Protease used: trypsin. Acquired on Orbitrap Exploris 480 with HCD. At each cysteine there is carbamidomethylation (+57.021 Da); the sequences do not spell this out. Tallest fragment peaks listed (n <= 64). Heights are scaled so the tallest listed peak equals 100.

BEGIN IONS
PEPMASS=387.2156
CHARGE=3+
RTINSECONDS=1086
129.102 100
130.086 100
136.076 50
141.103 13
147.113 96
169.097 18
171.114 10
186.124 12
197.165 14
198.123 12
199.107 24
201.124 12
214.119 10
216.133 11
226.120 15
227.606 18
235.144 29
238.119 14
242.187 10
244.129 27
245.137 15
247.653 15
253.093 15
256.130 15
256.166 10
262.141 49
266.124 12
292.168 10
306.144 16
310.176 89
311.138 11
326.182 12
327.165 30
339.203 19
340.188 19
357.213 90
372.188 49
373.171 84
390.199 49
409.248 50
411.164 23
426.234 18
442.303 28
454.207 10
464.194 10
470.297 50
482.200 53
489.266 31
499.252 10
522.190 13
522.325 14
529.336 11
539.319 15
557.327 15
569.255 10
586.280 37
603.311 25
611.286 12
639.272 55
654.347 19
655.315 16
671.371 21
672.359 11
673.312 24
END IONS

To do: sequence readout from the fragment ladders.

The uncharged mass of the precursor at m/z 387.2156 (3+) is 1158.625 Da.

y series, reading in from the C-terminus, initial value water plus a proton (19.018):
y1 147.113: +128.095 = K
y2 262.141: +115.028 = maybe D
y3 390.199: +128.058 = Q
y4 489.266: +99.067 = V
y5 603.311: +114.045 = N
From the final y ion to the whole peptide (MH+): 556.32 = a gap of unknown composition

b-ion series, N-terminus onward, starting at 1.007 (a proton):
b2 242.187: +241.180 = a gap that fits K + L/I (order open)
b3 357.213: +115.026 = D
b4 470.297: +113.084 = L/I
b5 557.327: +87.030 = S
b6 671.371: +114.044 = N

What the steps support is (241.180 Da)DLSNVQ(115.028 Da)K; they leave the rest open. Any L could be I.

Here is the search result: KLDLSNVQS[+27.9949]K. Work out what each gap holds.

- KL: calculated 241.179, observed 241.180
- S[+27.9949]: calculated 115.027, observed 115.028
The whole peptide comes to 1158.624 Da, against 1158.625 measured.

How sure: 0.90
Identified fragments: 147.113 [y(1)] | 262.141 [y(2)] | 390.199 [y(3)] | 489.266 [y(4)] | 245.137 [y(4)(2+)] | 603.311 [y(5)] | 242.187 [b(2)] | 357.213 [b(3)] | 470.297 [b(4)] | 557.327 [b(5)] | 671.371 [b(6)] | 129.102 [y(1)-H2O] | 130.086 [y(1)-NH3] | 244.129 [y(2)-H2O] | 372.188 [y(3)-H2O] | 373.171 [y(3)-NH3] | 586.280 [y(5)-NH3] | 673.312 [y(6)-NH3] | 339.203 [b(3)-H2O] | 340.188 [b(3)-NH3] | 539.319 [b(5)-H2O] | 654.347 [b(6)-NH3] | 442.303 [a(4)] | 529.336 [a(5)] | 186.124 [int NV-CO] | 201.124 [int LS] | 214.119 [int NV]